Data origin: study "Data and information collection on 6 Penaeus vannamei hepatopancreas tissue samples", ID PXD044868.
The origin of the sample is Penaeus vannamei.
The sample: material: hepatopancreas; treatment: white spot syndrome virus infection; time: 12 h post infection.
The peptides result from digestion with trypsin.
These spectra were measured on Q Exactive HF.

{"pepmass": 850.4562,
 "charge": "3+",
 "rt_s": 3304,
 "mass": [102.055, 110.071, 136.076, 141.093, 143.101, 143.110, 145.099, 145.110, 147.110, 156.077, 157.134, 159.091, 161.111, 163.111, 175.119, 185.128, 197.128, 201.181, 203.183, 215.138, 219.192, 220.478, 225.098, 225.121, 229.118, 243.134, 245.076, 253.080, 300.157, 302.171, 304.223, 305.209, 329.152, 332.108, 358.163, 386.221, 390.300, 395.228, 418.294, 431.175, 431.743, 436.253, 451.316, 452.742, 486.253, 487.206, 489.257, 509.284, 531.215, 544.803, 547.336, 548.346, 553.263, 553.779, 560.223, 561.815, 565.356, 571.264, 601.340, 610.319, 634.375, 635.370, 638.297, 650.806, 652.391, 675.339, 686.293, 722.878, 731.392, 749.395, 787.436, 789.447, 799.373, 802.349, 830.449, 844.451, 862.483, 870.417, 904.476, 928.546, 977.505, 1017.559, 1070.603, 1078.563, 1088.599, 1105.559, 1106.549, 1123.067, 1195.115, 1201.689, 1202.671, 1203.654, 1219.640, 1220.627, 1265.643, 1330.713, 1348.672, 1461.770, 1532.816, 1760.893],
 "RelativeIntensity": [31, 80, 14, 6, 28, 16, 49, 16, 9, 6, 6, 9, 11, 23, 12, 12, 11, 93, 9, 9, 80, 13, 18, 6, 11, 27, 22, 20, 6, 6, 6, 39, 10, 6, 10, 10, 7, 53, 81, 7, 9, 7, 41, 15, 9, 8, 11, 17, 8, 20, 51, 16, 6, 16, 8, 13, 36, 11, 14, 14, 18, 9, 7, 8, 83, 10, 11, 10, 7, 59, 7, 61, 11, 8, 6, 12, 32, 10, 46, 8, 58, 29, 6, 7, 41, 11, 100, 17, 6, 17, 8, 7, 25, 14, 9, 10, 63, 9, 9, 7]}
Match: [iTRAQ8plex]-LESDIN[Deamidated]ELEIALDHSNK[iTRAQ8plex]
Confidence in the match: near certain
Also possible: none found
Elemental formula: C96[13C]14H181N27[15N]2O39
Share of listed intensity explained: 63%
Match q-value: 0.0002
Peak identities: y1 +K[iTRAQ8plex] = 451.316 | y2 +N = 565.356 | y3 +S = 652.391 | y4 +H = 789.447 | y4²⁺ = 395.228 | y5 +D = 904.476 | y5²⁺ = 452.742 | y6 +L = 1017.559 | y6²⁺ = 509.284 | y7 +A = 1088.599 | y7²⁺ = 544.803 | y8 +I = 1201.689 | y8²⁺ = 601.340 | y9 +E = 1330.713 | y12²⁺ +N[Deamidated]EL = 844.451 | b1 +[iTRAQ8plex]-L = 418.294 | b2 +E = 547.336 | b3 +S = 634.375 | b4 +D = 749.395 | b5 +I = 862.483 | b6 +N[Deamidated] = 977.505 | b7 +E = 1106.549 | b8 +L = 1219.640 | b9 +E = 1348.672 | b10 +I = 1461.770 | b11 +A = 1532.816 | b13 +LD = 1760.893 | y3-NH3 = 635.370 | y4-H2O²⁺ = 386.221 | y7-H2O = 1070.603 | b4-H2O = 731.392 | a1 = 390.300 | internal-IA-CO = 157.134 | internal-IA = 185.128 | internal-EL-CO = 215.138 | internal-HS = 225.098 | internal-EL-H2O = 225.121 | internal-DI = 229.118 | internal-EL = 243.134 | internal-N[Deamidated]E = 245.076 | internal-ALD = 300.157 | internal-ESD = 332.108 | internal-SDIN[Deamidated] = 431.175 | imm. E = 102.055 | imm. H = 110.071 | intact tag = 305.209